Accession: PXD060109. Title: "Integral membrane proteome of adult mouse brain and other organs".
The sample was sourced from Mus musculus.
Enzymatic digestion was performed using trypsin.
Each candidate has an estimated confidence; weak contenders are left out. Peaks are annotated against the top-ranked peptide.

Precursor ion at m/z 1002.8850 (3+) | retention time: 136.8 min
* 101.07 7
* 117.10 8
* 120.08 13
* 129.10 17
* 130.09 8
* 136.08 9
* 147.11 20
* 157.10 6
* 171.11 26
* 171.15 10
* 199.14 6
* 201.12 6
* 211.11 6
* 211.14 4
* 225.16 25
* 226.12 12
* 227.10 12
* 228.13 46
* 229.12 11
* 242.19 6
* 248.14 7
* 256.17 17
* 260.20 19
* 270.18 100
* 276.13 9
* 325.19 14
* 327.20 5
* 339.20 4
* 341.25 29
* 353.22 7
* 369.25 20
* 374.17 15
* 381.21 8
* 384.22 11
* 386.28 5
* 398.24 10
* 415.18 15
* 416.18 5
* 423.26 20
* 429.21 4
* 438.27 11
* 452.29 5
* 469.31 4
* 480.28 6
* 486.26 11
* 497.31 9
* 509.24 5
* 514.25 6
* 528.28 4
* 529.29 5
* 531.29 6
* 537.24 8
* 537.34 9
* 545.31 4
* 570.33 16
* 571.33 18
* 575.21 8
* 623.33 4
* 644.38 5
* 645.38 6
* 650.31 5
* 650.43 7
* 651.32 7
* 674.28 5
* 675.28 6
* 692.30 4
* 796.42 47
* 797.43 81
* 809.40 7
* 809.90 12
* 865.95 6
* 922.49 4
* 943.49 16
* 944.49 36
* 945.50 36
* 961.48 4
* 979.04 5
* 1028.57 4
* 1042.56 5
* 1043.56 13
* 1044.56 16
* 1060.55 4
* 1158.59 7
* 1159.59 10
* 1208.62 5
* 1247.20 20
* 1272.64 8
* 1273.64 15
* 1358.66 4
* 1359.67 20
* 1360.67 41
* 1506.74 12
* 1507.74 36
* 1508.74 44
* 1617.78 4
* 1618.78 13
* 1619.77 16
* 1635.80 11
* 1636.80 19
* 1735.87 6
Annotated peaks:
y1 147.11
y2 260.20
y17²⁺ 865.95
y18²⁺ 922.49
y19²⁺ 979.04
y20²⁺ 1028.57
y24²⁺ 1247.20
b2 229.12
b4 415.18
b5 514.25
y1-H2O 129.10
y1-NH3 130.09
y2-H2O 242.19
b2-H2O 211.11
a2 201.12
a5 486.26
imm(Q) 101.07
Top hit: VEEGVPQVLVLISAGPSSDEIRDSVVALK (prob. 90%)
Elemental formula: C132H224N34O45
Precursor error: +1.6 ppm
Matched intensity: 13%
Cleavages seen: 9 of 28
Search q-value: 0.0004
Protein: Collagen alpha-3(VI) chain (Col6a3, E9PWQ3)
Taxon: Mus musculus
Measured neutral mass: 3005.633 Da
Stretches of unproven order: V1-E2, E3-G4, P6-L9, S13-A27
Likely interfering peptide: IGVVQFSNDVFPEFYLK/2 at m/z 1001.52, with b2 171.11, b3 270.18, b4 369.25, y3 423.26, b5 497.31, y4 570.33, b6 644.38, y6 796.42, y7 943.49, y8 1042.56, y11 1358.66